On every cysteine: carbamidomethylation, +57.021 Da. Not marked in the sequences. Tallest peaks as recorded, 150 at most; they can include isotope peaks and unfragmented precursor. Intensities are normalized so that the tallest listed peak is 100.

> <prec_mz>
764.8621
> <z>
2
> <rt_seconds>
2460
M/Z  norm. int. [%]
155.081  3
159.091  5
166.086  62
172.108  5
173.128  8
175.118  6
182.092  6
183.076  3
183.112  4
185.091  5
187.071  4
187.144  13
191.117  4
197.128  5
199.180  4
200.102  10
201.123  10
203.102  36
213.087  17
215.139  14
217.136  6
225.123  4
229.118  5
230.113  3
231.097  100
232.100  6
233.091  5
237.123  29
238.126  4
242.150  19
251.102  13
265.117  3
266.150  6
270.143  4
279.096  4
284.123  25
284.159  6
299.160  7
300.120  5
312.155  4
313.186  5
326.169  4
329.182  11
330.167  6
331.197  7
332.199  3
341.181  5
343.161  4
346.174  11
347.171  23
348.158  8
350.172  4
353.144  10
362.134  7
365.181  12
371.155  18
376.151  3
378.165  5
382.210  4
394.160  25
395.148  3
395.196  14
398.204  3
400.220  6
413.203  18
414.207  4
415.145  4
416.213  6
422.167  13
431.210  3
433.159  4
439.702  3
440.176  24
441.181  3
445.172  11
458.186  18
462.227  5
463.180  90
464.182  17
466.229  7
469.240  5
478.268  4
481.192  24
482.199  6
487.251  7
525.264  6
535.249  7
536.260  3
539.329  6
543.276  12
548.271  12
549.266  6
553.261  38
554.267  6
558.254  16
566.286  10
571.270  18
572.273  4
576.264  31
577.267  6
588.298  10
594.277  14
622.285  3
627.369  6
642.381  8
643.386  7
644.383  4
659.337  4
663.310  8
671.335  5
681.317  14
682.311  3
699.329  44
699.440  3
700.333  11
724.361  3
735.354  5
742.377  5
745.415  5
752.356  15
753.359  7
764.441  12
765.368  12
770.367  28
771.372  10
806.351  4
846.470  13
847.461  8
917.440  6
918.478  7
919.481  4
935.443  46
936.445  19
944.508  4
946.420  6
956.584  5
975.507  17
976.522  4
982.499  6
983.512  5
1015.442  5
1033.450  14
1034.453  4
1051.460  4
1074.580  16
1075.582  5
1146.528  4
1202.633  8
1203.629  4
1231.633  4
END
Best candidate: TEYSIPDASSIQAF
Confidence in the match: high, 99%
Mods: none | Formula: C68H101N15O25 | Calculated monoisotopic mass: 1527.7093 Da | Mass error: +0.2 ppm | Intensity explained: 48% | Cleavage: one end was not made by the enzyme | Stretches of unproven order: T1-E2, P6-D7, A8-S10
What each peak is: 166.086 y1, 203.102 a2, 213.087 b2-H2O, 231.097 b2, 232.100 b2 iso1, 237.123 y2, 238.126 y2 iso1, 284.123 internal PDA, 313.186 internal IQA, 326.169 internal IPD, 329.182 internal SIQ, 347.171 y3-H2O, 348.158 y3-NH3, 365.181 y3, 371.155 internal PDAS, 376.151 b3-H2O, 394.160 b3, 400.220 internal SIQA, 413.203 internal SIPD, 414.207 internal SIPD iso1, 416.213 internal SSIQ, 458.186 internal PDASS, 463.180 b4-H2O, 464.182 b4-H2O iso1, 478.268 y4, 481.192 b4, 482.199 b4 iso1, 548.271 y5-NH3, 571.270 internal PDASSI, 572.273 internal PDASSI iso1, 576.264 b5-H2O, 577.267 b5-H2O iso1, 594.277 b5, 806.351 b7, 917.440 y9-H2O, 935.443 y9, 936.445 y9 iso1, 946.420 b9-H2O, 1033.450 b10-H2O, 1034.453 b10-H2O iso1, 1051.460 b10, 1146.528 b11-H2O

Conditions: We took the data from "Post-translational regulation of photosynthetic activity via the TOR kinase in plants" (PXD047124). The sample was sourced from Nicotiana benthamiana. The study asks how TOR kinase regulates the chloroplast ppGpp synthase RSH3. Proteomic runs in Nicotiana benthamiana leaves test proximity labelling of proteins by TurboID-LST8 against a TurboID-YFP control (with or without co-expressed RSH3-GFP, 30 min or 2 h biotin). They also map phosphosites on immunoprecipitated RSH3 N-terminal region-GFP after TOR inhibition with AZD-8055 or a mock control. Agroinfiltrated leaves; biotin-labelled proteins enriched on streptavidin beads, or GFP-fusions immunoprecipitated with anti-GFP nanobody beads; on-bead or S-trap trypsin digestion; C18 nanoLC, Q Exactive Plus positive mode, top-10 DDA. Conditions of this sample: material: leaf; treatment: biotin labelling; time: 30 min; extract: streptavidin enrichment of biotinylated proteins. Digested with trypsin. The fragmentation method was HCD.